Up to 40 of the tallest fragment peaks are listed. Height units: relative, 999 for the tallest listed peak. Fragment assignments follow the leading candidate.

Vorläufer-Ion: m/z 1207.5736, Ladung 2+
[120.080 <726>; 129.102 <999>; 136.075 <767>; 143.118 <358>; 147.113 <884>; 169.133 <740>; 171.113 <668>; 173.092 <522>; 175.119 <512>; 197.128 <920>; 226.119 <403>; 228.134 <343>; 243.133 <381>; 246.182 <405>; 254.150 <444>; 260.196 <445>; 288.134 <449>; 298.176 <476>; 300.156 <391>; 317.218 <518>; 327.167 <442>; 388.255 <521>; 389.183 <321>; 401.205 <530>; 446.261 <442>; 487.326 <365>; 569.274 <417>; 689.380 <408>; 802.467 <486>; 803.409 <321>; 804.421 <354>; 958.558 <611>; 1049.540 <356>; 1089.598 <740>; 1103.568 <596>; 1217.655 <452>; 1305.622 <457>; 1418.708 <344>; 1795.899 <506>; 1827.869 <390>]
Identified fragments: 129.102 y1-H2O, 136.075 imm Y, 143.118 a2, 147.113 y1, 171.113 b2, 246.182 y2, 288.134 internal TW, 300.156 b3, 317.218 y3, 388.255 y4, 401.205 b4, 487.326 y5, 569.274 b5-H2O, 689.380 y7, 802.467 y8, 958.558 y10, 1089.598 y11, 1217.655 y12, 1827.869 y17
Best candidate: AVETWADM[Oxidation]NYQMGVLSDVAAVK (confidence 0.99)
Modified residues: oxidation on M8
Precursor error: +1.4 ppm
Explained intensity: 51%
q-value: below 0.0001
Observed mass: 2413.133 Da

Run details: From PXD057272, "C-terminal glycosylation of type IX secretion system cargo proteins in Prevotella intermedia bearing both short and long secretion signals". The sample was obtained from Prevotella intermedia ATCC 25611 = DSM 20706. Conditions of this sample: strain: ATCC 25611; medium: brain-heart infusion and tryptic soy broth with hemin, vitamin K and cysteine; time: 24 h growth. Proteins were digested with trypsin. The experiment used Orbitrap Fusion Lumos as its mass spectrometer.